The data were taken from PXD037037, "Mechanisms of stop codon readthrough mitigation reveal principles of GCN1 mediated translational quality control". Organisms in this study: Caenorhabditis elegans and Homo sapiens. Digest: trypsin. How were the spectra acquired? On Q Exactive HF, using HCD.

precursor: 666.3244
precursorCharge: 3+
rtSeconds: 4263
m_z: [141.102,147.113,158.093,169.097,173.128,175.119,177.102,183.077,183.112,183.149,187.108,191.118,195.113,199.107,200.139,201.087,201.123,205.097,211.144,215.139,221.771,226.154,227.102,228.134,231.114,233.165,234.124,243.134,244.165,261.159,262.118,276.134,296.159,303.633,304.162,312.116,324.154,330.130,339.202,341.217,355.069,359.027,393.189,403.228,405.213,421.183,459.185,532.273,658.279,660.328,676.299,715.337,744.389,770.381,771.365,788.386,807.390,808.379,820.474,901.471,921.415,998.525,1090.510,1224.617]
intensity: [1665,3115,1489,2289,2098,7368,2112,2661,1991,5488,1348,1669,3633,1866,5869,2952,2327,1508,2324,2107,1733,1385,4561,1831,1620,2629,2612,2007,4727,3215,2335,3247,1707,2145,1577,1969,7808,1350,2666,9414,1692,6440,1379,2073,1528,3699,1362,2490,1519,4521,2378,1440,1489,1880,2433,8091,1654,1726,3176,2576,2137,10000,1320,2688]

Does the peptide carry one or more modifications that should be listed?
No.

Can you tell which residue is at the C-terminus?
Arginine, symbol R.

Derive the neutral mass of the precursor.
1995.951 Da, i.e. (m/z − 1.00728) × 3.

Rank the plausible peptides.
  EAEFQAPPEPIQQEVER (0.99)

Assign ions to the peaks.
158.093 y1-NH3; 175.119 y1; 183.077 b2-H2O; 201.087 b2; 304.162 y2; 312.116 b3-H2O; 324.154 int PPE; 330.130 b3; 339.202 int PIQ; 403.228 y3; 459.185 b4-H2O; 532.273 y4; 658.279 b6-H2O; 660.328 y5; 676.299 b6; 770.381 y6-H2O; 771.365 y6-NH3; 788.386 y6; 901.471 y7; 998.525 y8; 1224.617 y10

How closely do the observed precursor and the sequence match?
A theoretical m/z of 666.3252 puts the error at -1.2 ppm.